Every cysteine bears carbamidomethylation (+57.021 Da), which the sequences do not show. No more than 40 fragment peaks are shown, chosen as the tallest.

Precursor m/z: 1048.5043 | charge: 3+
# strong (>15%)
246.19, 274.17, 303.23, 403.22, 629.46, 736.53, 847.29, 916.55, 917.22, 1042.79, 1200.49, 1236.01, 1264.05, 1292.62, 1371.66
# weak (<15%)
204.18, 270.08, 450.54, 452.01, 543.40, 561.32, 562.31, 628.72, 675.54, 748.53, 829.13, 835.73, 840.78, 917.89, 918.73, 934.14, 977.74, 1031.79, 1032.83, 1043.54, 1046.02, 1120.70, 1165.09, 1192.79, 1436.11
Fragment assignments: 204.18 = y2; 303.23 = y3; 736.53 = y7; 1200.49 = y22++; 1236.01 = y23++; 1292.62 = y24++; 1371.66 = y26++; 1436.11 = y27++; 274.17 = b2; 403.22 = b3; 561.32 = b5; 934.14 = b17++; 916.55 = y9-H2O; 246.19 = a2
ID: CLESAIANAENNHDLDVDDLVVSQAFVGK 0.90
Modifications: only the fixed ones
Formula: C133H211N37O49S
Calculated mass: 3142.4877 Da
Backbone bonds with an ion: 9 of 28
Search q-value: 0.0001
From protein: Large ribosomal subunit protein uL22 (rplV, A9W4Q6)
Protein's organism: Methylorubrum extorquens
Measured neutral mass: 3142.491 Da
Stretches of unproven order: C1-L2, S4-A5, N8-V17, D18-V22, S23-F26, G28-K29

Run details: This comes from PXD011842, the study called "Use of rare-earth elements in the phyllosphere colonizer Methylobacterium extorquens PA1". The sample originates from Methylorubrum extorquens PA1. Sample conditions: strain: PA1; material: bacterial cells. Proteolysis: trypsin. Acquired on Orbitrap Fusion with HCD. Fragment m/z values are accurate only to about 0.5.